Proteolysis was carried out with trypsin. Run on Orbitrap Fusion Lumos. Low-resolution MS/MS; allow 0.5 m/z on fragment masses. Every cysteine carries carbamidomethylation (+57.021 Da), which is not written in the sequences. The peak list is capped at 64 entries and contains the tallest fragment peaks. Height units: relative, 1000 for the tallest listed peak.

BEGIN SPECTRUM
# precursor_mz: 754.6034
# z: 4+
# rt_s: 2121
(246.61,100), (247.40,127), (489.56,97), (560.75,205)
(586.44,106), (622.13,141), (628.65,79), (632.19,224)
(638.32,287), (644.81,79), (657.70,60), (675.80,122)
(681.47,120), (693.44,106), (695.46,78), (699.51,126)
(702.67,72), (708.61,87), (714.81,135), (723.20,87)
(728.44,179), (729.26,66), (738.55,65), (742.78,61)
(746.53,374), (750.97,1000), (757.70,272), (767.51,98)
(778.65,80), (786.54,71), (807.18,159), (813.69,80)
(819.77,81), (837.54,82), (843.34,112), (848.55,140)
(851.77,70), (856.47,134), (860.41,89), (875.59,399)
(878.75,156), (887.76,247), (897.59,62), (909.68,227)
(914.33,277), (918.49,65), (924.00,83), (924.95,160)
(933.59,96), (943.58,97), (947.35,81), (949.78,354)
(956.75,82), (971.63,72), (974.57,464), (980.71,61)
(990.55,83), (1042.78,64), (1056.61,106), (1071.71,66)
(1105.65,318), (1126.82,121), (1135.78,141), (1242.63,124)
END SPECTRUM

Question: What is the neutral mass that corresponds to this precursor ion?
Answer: Taking the proton mass 1.00728 off the m/z and then multiplying by 4 gives 3014.384 Da.

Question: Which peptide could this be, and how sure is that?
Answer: ECGKEISEGKADVVEAAHMVEWAAGDAR
Reliability: 99%
Close rivals: nothing close

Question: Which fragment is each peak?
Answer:
622.13,y11²⁺
657.70,y12²⁺
695.46,y20³⁺
699.51,b6-H2O
702.67,b13²⁺
714.81,b20³⁺
728.44,y7-H2O
729.26,y7-H2O M+1
746.53,y7
757.70,y14²⁺ or b21³⁺
767.51,y22³⁺
786.54,b7-H2O
807.18,y15²⁺
819.77,b22³⁺
856.47,y16²⁺
875.59,y8
878.75,b17-H2O²⁺
887.76,b17²⁺
909.68,y26³⁺
914.33,y17²⁺
933.59,b8
949.78,y18²⁺
974.57,y9
990.55,b9
1105.65,y10
1126.82,b21-H2O²⁺
1135.78,b21²⁺
1242.63,y11